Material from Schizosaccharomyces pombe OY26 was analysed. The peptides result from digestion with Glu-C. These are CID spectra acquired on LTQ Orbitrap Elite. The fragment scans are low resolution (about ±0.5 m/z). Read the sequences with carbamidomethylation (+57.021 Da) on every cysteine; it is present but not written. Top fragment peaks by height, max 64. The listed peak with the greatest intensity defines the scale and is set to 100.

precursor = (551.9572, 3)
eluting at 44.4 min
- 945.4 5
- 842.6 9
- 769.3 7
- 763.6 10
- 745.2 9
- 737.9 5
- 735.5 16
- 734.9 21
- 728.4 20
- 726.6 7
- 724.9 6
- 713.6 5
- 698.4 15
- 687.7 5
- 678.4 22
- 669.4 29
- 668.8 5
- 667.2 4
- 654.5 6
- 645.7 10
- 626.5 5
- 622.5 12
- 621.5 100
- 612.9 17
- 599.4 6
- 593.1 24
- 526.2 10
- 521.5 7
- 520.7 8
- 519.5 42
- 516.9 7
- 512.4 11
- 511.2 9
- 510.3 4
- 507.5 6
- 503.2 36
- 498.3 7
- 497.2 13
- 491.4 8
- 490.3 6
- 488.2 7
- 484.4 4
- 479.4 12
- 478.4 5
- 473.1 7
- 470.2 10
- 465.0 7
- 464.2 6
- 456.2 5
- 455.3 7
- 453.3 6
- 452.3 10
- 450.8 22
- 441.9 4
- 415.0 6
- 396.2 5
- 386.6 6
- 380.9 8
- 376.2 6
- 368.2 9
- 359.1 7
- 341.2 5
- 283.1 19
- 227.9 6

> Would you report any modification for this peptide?
No modifications to list.

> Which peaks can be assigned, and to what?
488.2: y4
450.8: y7^2+ +QRQ
519.5: y8^2+ +H
593.1: y9^2+ +F
621.5: y10^2+ +G
734.9: y12^2+ +NL
763.6: y13^2+ +G
470.2: b5
503.2: b13^3+
283.1: b3-NH3
396.2: b4-NH3
452.3: b5-H2O or y11^3+

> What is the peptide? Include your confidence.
{"QGNLGFHQRQLARE": "99%"}

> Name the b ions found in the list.
b5 and b13.

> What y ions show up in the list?
y4, y7, y8, y9, y10, y12 and y13.